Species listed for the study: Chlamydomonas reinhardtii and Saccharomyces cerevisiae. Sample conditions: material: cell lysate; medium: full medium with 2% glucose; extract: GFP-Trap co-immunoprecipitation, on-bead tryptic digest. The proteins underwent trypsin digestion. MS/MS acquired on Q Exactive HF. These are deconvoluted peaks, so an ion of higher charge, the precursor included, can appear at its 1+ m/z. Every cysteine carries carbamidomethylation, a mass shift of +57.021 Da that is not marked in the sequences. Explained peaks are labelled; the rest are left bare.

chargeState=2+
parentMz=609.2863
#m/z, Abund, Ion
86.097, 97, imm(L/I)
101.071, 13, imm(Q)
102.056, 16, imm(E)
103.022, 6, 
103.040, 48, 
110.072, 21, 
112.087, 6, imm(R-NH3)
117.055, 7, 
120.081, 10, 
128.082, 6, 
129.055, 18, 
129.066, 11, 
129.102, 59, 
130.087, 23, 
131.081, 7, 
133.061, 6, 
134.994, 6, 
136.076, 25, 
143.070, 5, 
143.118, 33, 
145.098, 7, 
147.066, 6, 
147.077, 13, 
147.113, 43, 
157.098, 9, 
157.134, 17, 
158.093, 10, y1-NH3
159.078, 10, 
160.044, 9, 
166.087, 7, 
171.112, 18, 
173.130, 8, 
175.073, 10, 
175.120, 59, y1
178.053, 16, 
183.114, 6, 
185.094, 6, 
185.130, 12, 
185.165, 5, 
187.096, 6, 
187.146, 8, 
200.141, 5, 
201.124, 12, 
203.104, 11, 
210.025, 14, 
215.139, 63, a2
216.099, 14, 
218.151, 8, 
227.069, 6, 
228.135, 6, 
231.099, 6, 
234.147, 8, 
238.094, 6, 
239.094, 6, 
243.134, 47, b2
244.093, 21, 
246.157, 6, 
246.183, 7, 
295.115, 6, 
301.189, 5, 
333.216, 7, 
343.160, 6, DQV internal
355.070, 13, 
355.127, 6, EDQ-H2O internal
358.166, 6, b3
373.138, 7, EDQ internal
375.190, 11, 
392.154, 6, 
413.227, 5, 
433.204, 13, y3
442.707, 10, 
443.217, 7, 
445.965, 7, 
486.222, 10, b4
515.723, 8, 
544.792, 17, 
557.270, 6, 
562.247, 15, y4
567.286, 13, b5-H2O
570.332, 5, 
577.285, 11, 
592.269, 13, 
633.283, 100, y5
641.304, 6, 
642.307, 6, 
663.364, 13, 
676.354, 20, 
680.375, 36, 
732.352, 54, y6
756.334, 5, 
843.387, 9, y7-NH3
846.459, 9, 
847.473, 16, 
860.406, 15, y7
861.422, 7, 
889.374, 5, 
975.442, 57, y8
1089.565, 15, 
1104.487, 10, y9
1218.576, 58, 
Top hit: LEDQVAEEER (99%)
Modifications: none; Chemical formula: C49H80N14O22; Calculated mass: 1216.5572 Da; Precursor mass error: +0.7 ppm; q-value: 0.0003; Organism: Saccharomyces cerevisiae; Neutral mass: 1216.558 Da